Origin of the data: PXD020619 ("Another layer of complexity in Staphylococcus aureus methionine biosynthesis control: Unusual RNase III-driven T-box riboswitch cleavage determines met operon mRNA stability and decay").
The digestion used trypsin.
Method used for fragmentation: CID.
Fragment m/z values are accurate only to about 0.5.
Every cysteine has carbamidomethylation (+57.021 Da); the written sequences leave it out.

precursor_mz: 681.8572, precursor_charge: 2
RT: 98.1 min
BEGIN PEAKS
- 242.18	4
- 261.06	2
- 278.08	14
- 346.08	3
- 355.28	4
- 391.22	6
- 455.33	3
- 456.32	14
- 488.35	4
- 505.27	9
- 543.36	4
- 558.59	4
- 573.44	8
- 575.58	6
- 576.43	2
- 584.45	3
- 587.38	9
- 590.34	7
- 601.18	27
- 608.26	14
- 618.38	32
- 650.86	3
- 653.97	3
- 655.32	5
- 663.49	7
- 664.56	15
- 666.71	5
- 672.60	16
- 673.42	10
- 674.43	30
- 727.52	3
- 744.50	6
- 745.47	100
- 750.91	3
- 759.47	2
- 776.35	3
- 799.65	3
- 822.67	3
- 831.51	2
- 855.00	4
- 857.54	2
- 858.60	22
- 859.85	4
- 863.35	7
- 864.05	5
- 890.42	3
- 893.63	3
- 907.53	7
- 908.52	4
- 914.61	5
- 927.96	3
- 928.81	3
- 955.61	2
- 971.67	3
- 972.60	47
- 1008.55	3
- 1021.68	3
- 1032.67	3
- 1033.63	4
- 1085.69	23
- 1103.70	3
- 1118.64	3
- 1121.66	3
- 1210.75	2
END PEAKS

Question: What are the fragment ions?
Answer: 242.18 y2 +GR(+10.01), 355.28 y3 +L, 456.32 y4 +T, 587.38 y5 +M, 674.43 y6 +S, 745.47 y7 +A, 858.60 y8 +I, 972.60 y9 +N, 1085.69 y10 +I, 543.36 y10^2+, 278.08 b2 +YN, 391.22 b3 +I, 505.27 b4 +N, 618.38 b5 +I, 907.53 b8 +ASM, 1008.55 b9 +T, 1121.66 b10 +L, 727.52 y7-H2O, 955.61 y9-NH3, 261.06 b2-NH3, 488.35 b4-NH3, 759.47 b7-NH3, 890.42 b8-NH3, 1103.70 b10-H2O, 590.34 a5, 908.52 b8 M+1

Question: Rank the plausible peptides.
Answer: YNINIASMTLGR(+10.01) [almost certain, 99%]

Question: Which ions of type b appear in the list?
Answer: b2, b3, b4, b5, b8, b9 and b10.